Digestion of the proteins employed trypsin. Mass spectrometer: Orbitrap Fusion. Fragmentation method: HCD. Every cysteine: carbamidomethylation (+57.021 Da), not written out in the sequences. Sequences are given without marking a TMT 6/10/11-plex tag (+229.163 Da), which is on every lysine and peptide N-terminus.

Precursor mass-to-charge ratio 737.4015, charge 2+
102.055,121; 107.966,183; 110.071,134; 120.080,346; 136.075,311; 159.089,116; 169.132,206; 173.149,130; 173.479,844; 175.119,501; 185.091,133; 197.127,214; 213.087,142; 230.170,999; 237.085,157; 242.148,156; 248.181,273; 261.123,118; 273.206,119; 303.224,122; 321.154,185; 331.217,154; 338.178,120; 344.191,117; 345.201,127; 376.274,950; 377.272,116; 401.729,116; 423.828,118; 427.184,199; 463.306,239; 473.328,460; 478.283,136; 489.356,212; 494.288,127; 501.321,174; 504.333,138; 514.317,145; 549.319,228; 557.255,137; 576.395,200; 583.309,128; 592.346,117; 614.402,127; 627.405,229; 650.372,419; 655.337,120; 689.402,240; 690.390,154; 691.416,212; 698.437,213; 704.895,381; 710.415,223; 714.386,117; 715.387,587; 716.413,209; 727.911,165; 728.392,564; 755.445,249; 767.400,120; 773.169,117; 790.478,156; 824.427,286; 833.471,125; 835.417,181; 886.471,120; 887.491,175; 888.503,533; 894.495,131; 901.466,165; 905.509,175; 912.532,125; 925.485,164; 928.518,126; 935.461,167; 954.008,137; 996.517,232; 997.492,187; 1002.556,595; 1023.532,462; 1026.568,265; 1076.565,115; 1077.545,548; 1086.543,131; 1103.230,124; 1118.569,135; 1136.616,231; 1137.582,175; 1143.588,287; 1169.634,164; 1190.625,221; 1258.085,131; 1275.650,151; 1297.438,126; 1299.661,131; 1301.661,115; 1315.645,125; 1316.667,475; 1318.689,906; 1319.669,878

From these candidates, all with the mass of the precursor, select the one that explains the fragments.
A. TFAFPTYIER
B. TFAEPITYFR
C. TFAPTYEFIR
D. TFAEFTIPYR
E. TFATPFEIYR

Choose E, TFATPFEIYR. b and y ions that find a matching peak: 9 for A, 9 for B, 8 for C, 10 for D and 14 for E.

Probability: 0.99
Matched peaks: 175.119: y1, 338.178: y2, 824.427: y6, 925.485: y7, 996.517: y8, 1143.588: y9, 331.217: b1, 478.283: b2, 549.319: b3, 650.372: b4, 894.495: b6, 1023.532: b7, 1136.616: b8, 1299.661: b9, 321.154: y2-17, 303.224: a1, 728.392: parent-18^2, 102.055: imm E, 120.080: imm F, 136.075: imm Y, 230.170: cleaved tag